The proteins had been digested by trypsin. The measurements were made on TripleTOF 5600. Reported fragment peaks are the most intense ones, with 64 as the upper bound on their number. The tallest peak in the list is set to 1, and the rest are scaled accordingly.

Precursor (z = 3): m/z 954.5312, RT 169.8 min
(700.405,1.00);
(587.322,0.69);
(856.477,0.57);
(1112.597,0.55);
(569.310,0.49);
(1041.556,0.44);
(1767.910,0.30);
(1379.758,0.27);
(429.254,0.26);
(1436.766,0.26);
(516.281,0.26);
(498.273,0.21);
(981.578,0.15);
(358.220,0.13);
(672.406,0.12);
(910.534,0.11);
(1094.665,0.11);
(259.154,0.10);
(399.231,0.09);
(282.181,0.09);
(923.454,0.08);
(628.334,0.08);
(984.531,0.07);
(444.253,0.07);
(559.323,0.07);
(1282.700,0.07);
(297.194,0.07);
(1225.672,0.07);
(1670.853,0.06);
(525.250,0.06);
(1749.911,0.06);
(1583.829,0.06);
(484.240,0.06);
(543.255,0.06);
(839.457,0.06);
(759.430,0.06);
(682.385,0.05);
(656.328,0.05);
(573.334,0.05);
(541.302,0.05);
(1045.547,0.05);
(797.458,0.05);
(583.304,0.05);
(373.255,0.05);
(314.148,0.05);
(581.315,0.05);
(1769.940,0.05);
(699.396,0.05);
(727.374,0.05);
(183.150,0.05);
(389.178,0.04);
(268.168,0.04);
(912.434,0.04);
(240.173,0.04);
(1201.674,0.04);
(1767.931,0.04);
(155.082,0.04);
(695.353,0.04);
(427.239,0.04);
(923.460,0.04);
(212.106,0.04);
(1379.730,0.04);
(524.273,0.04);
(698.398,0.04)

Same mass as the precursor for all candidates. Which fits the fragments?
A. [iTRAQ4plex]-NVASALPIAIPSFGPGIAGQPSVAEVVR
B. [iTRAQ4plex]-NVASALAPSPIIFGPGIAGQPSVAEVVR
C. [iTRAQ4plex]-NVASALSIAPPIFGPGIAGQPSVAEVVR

Candidate A: [iTRAQ4plex]-NVASALPIAIPSFGPGIAGQPSVAEVVR.

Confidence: high, 99%
Ions assigned: y3 = 373.255 | y5 = 573.334 | y6 = 672.406 | y7 = 759.430 | y8 = 856.477 | y9 = 984.531 | y10 = 1041.556 | y11 = 1112.597 | y12 = 1225.672 | y13 = 1282.700 | y14 = 1379.758 | y15 = 1436.766 | y16 = 1583.829 | y17 = 1670.853 | y18 = 1767.931 | b1 = 259.154 | b2 = 358.220 | b3 = 429.254 | b4 = 516.281 | b5 = 587.322 | b6 = 700.405 | b7 = 797.458 | b8 = 910.534 | b9 = 981.578 | b10 = 1094.665 | y8-17 = 839.457 | y18-18 = 1749.911 | b4-18 = 498.273 | b5-18 = 569.310 | b6-18 = 682.385 | a5 = 559.323 | internal-ALP = 282.181 | internal-PSFG = 389.178 | internal-PSFGPG = 543.255 | internal-PSVAEV = 583.304